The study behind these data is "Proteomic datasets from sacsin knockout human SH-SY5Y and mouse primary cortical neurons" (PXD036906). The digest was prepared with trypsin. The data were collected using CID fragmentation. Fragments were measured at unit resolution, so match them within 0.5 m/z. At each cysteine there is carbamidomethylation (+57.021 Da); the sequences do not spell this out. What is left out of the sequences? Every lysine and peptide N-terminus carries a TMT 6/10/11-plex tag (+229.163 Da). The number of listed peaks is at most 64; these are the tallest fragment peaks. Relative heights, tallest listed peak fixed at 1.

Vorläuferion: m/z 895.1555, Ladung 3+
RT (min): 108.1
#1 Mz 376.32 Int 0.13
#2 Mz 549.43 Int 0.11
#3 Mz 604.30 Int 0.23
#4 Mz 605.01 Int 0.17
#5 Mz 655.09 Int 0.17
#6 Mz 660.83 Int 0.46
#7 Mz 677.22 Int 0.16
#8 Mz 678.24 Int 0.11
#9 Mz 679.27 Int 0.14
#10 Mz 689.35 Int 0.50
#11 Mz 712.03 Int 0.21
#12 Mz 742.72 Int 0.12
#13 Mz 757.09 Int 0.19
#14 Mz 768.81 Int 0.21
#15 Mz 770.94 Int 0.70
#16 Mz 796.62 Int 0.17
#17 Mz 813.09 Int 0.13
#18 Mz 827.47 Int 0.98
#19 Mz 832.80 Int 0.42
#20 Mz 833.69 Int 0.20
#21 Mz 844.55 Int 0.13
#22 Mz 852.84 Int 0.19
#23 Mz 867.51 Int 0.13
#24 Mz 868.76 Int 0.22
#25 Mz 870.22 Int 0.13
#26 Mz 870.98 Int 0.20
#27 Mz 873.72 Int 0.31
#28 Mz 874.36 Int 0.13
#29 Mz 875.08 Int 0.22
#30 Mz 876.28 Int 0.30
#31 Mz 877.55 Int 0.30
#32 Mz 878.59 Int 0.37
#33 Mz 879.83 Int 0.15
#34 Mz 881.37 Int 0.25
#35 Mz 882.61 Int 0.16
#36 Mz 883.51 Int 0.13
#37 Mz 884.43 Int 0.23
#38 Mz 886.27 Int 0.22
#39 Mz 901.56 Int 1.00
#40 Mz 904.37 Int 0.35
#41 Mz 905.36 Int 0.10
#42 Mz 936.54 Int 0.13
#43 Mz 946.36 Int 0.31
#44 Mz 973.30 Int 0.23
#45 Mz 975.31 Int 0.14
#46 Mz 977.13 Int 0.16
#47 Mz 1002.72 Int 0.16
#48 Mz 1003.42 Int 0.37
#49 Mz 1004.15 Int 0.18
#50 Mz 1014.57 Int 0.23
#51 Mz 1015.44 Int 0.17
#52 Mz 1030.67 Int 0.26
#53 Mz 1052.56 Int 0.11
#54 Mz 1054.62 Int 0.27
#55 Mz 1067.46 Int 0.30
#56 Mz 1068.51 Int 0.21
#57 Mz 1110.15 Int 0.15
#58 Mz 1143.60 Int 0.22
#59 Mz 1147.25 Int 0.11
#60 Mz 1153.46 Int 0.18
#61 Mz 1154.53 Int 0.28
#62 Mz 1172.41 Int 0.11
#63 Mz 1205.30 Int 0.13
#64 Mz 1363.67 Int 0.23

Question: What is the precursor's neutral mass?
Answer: 2682.445 Da, calculated as (m/z − 1.00728) × 3.

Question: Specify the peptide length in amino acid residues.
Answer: It contains 21 residues.

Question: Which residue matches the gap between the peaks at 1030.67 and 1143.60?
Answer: gap=112.93; residue=leucine or isoleucine (L/I); residue mass=113.08

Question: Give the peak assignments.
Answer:
mz,ion
376.32,y1
901.56,y6
1030.67,y7
1143.60,y8
1363.67,y10
1067.46,y18(2+)
604.30,b10(2+)
660.83,b11(2+)
770.94,b13(2+)
827.47,b14(2+)
1054.62,b18(2+)
1154.53,b20(2+)
884.43,y6-NH3
689.35,y4 or b12(2+)

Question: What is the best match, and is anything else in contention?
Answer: {"LAHPASLCGALGYLEPDLAEK": "99%"}

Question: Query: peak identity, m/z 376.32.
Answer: mz=376.32; ion=y1; description=the last residue (K), charge 1+

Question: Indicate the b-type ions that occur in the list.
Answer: b10, b11, b13, b14, b18 and b20.

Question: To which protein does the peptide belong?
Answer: Transforming acidic coiled-coil-containing protein 2 (Tacc2, Q9JJG0), residues 851 to 871.

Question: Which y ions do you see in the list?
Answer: y1, y6, y7, y8, y10 and y18.